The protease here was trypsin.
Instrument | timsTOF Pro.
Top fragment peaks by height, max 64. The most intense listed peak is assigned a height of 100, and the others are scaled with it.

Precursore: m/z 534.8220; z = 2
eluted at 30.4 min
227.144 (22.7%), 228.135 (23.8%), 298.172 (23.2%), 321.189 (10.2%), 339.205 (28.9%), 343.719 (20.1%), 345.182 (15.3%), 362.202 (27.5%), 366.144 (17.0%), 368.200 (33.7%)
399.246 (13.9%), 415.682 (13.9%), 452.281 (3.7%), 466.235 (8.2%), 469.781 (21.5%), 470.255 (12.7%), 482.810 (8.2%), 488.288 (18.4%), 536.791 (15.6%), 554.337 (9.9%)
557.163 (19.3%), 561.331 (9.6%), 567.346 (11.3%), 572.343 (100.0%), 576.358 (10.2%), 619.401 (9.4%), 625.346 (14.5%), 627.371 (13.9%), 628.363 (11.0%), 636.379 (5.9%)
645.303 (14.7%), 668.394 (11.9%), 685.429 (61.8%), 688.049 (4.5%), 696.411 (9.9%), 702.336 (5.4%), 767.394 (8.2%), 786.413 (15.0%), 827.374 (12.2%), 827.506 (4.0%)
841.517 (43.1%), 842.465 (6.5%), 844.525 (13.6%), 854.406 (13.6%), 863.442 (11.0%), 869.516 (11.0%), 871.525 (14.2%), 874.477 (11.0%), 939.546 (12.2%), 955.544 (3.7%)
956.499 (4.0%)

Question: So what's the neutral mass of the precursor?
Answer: By the relation M = (m/z − 1.00728) × 2, M is 1067.629 Da.

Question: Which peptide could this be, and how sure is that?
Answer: LNGVIPISGAK
Est. probability: 99%

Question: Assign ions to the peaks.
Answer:
228.14	b2+
345.18	y4-NH3+
362.20	y4+
554.34	y6-H2O+
572.34	y6+
576.36	b6-H2O+
668.39	y7-NH3+
685.43	y7+
841.52	y9+

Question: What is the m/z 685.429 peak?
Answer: At m/z 685.429 the ion is y7+, which denotes the last 7 residues (IPISGAK), charge 1+.

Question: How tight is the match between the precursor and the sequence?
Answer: Computed m/z 534.8242, giving -4.2 ppm error.

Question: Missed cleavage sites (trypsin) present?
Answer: There are none.